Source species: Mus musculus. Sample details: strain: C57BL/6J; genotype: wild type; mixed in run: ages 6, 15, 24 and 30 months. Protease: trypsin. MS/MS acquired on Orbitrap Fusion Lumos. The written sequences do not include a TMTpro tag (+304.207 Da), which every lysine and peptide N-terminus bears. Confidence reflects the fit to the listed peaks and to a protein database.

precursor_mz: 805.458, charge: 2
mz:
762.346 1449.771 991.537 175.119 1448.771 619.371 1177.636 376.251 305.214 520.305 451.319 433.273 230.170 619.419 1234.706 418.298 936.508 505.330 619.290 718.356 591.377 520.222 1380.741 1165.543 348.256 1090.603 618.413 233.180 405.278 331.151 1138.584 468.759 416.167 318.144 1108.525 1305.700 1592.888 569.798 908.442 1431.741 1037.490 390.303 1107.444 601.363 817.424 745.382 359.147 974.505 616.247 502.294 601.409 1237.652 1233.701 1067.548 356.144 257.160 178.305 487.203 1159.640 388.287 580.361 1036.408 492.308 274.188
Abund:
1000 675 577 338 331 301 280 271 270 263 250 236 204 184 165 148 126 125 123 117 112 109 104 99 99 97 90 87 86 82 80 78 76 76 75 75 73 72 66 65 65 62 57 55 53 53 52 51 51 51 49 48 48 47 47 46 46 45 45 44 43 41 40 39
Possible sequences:
1) QSVPYGMAVVVR | 99%
PTMs: only the fixed ones
Formula: C66[13C]7H121N17[15N]2O19S
Theoretical neutral mass: 1608.8982 Da
Matched intensity: 39%
Cleavages seen: 9 of 11
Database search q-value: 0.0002
Measured neutral mass: 1608.901 Da
Stretches of unproven order: P4-G6
Interpreted peaks: 991.537 [y9], 175.119 [y1], 619.371 [b3], 1177.636 [y11], 305.214 [cleaved tag], 520.305 [b2], 433.273 [b1], 936.508 [b6], 619.290 [internal PYGMAV], 591.377 [a3], 520.222 [internal PYGMA], 1090.603 [y10], 405.278 [a1], 1138.584 [b8], 318.144 [internal PYG], 601.363 [b3-H2O], 974.505 [y9-NH3], 502.294 [b2-H2O], 1237.652 [b9], 1067.548 [b7], 257.160 [y2-NH3], 492.308 [a2], 274.188 [y2]